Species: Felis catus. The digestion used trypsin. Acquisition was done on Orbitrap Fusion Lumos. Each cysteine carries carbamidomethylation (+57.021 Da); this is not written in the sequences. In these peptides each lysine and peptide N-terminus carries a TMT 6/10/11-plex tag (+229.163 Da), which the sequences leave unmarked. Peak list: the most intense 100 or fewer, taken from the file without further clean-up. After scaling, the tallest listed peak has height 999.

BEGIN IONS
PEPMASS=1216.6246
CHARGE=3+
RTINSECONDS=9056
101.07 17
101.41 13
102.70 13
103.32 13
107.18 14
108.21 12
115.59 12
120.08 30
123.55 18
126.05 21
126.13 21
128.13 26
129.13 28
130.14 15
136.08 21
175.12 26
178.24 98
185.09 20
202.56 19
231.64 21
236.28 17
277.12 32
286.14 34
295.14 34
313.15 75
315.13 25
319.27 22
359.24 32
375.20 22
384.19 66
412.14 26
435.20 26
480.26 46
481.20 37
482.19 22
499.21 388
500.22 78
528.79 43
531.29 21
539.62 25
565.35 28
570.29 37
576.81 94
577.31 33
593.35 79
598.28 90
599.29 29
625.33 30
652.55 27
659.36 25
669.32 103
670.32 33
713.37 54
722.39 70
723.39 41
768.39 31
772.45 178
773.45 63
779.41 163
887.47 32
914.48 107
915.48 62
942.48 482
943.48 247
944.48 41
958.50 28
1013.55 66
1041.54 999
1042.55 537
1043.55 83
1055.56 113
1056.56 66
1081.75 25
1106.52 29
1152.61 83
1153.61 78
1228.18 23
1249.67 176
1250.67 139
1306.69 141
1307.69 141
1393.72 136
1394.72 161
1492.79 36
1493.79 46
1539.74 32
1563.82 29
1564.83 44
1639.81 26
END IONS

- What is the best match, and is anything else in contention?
  #1 SYIEGYVPSQADVAVFEAVSGPPPADLYHALR | 99%

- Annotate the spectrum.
  1041.54 is b7 | 1042.55 is b7 iso1 | 942.48 is b6 | 499.21 is internal-PSQAD | 943.48 is b6 iso1 | 772.45 is y6 | 1249.67 is y11 | 779.41 is b5 | 1394.72 is y13 iso1 | 1306.69 is y12 | 1307.69 is y12 iso1 | 1250.67 is y11 iso1 | 1393.72 is y13 | 1055.56 is y9 | 914.48 is a6 | 576.81 is y10²⁺ | 598.28 is internal-PSQADV | 1152.61 is y10 | 1043.55 is b7 iso2 | 593.35 is b3 | 1153.61 is y10 iso1 | 500.22 is internal-PSQAD iso1 | 313.15 is internal-PSQ | 722.39 is b4 | 384.19 is internal-PSQA | 1013.55 is a7 | 1056.56 is y9 iso1 | 773.45 is y6 iso1 | 915.48 is a6 iso1 | 1493.79 is y14 iso1 | 480.26 is b2 | 1564.83 is y15 iso1 | 944.48 is b6 iso2 | 723.39 is b4 iso1 | 1492.79 is y14 | 295.14 is internal-PSQ-H2O | 286.14 is internal-ADV | 577.31 is y10²⁺ iso1 | 887.47 is y7 | 359.24 is y3 | 277.12 is internal-FE | 1539.74 is b12 | 625.33 is y11²⁺ | 120.08 is immonium F | 599.29 is internal-PSQADV iso1 | 1563.82 is y15 | 129.13 is reporter | 958.50 is y8 | 565.35 is a3 | 175.12 is y1 | 128.13 is reporter | 659.36 is y5 | 315.13 is internal-QAD | 136.08 is immonium Y | 126.13 is reporter | 185.09 is internal-PS | 101.07 is immonium Q | 130.14 is reporter

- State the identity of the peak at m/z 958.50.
  The ion y8 gives the peak at m/z 958.50; it corresponds to the last 8 residues (ADLYHALR), charge 1+.

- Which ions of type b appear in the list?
  b2, b3, b4, b5, b6, b7 and b12.

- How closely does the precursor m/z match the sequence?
  The error is +0.3 ppm relative to the theoretical m/z of 1216.6243.

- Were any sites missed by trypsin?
  Count: 0.